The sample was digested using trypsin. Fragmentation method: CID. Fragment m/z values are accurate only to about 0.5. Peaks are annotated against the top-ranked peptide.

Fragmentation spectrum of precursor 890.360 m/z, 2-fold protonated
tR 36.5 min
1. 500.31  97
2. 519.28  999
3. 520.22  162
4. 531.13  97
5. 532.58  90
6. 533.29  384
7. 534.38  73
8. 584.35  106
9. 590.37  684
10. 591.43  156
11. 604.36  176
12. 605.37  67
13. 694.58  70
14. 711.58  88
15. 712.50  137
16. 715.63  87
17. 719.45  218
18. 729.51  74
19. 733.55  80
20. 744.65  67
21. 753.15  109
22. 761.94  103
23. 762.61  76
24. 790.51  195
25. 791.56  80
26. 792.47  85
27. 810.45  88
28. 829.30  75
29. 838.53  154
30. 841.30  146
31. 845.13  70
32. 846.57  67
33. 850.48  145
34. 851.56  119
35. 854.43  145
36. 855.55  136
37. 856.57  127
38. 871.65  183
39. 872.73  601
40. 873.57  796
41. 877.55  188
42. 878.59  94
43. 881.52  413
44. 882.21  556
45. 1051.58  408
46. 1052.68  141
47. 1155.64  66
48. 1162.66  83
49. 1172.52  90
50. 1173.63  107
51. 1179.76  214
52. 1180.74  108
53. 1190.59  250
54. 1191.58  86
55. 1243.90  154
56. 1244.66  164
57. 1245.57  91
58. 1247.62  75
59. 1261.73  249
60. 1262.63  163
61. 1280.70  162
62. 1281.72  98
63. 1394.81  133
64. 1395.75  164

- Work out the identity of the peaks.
  519.28 [y4], 590.37 [y5 +A], 719.45 [y6 +E], 790.51 [y7 +A], 877.55 [y8 +S], 1051.58 [y9 +C[+71.0371]], 1179.76 [y10 +Q], 1280.70 [y11 +T], 1394.81 [y12 +N], 761.94 [y13^2 +Q], 810.45 [y14^2 +P], 500.31 [b4], 729.51 [b6 +TQ], 1190.59 [b10], 1261.73 [b11 +A], 584.35 [b5-NH3], 712.50 [b6-NH3], 1172.52 [b10-H2O], 1173.63 [b10-NH3], 1244.66 [b11-NH3], 881.52 [precursor-H2O^2], 520.22 [y4 isotope], 591.43 [y5 isotope], 791.56 [y7 isotope], 878.59 [y8 isotope], 1052.68 [y9 isotope], 1180.74 [y10 isotope], 1191.58 [b10 isotope], 1245.57 [b11-NH3 isotope], 1281.72 [y11 isotope]

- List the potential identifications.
  #1 C[+57.0215]PQNTQC[+71.0371]SAEAPSC[+57.0215]R (high, 90%)

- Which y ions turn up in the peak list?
  y4, y5, y6, y7, y8, y9, y10, y11, y12, y13 and y14.